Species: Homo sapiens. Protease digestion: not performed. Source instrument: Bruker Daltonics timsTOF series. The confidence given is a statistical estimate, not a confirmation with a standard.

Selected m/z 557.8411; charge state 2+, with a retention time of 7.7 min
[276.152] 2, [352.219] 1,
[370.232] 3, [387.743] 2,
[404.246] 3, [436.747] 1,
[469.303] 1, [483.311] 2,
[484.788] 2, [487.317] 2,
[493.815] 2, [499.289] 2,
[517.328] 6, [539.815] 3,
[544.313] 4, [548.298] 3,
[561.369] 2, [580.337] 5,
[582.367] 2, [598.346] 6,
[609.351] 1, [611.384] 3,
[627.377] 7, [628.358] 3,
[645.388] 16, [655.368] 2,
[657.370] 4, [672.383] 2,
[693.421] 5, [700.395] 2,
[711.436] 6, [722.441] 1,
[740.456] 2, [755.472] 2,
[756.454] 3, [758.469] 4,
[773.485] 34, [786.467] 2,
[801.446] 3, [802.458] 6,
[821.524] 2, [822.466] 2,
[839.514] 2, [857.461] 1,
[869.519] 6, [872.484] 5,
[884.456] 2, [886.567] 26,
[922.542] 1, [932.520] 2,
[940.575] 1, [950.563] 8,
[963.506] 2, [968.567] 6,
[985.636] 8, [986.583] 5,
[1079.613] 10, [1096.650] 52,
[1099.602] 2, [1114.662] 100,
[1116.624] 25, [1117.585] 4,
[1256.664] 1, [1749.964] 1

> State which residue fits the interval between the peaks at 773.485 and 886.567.
With a residue mass of 113.084, leucine or isoleucine (L/I) matches the gap of 113.082.

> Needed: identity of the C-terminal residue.
It is lysine (K).

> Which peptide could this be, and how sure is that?
EVIKQLKEK, 0.99

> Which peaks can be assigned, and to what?
ion	m/z
y2	276.15
y3	404.25
y4	517.33
y5	645.39
y6	773.49
y7	886.57
y8	985.64
b5	598.35
b6	711.44
b7	839.51
b8	968.57
b8++	484.79
y5-H2O	627.38
y5-NH3	628.36
y6-H2O	755.47
y6-NH3	756.45
y7-NH3	869.52
b5-H2O	580.34
b6-H2O	693.42
b7-H2O	821.52
b8-H2O	950.56
a8	940.58
parent	1114.66
internal-VIKQ	469.30
internal-QLKE	499.29